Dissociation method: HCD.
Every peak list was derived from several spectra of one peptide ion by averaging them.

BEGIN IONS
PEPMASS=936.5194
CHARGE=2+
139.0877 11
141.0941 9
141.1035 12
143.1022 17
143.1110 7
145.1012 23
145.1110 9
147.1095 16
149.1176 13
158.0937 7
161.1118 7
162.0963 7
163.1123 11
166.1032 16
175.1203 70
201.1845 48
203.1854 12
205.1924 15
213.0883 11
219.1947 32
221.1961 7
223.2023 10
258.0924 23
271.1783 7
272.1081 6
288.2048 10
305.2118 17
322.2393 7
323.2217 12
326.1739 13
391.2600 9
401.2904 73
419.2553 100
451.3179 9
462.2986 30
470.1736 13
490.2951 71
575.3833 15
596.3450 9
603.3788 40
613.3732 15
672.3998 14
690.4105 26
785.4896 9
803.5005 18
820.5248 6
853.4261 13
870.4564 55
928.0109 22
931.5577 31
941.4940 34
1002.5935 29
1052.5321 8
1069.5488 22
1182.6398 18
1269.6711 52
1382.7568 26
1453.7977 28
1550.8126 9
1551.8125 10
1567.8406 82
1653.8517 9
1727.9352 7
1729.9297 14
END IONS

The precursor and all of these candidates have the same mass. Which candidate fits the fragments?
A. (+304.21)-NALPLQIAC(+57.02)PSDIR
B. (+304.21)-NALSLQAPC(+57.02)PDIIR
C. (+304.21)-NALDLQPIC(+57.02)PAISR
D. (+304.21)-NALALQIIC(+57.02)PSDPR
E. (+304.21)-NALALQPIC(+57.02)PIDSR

Candidate B: (+304.21)-NALSLQAPC(+57.02)PDIIR.

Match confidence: very strong, 99%
Peak labels:
b1	419.2553
y3	401.2904
b2	490.2951
y1	175.1203
y7	870.4564
y11	1269.6711
b3	603.3788
y8	941.4940
b6	931.5577
a2	462.2986
b7	1002.5935
y13	1453.7977
y12	1382.7568
b4	690.4105
internal PC(+57.02)	258.0924
p-NH3^2+	928.0109
y9	1069.5488
b5	803.5005
y10	1182.6398
intact tag	305.2118
a3	575.3833
y5	613.3732
b4-H2O	672.3998
internal PDI	326.1739
y7-NH3	853.4261
internal PC(+57.02)PD	470.1736
internal PD	213.0883
y2	288.2048
b5-H2O	785.4896
y5-NH3	596.3450
a1	391.2600
y9-NH3	1052.5321
y2-NH3	271.1783
y1-NH3	158.0937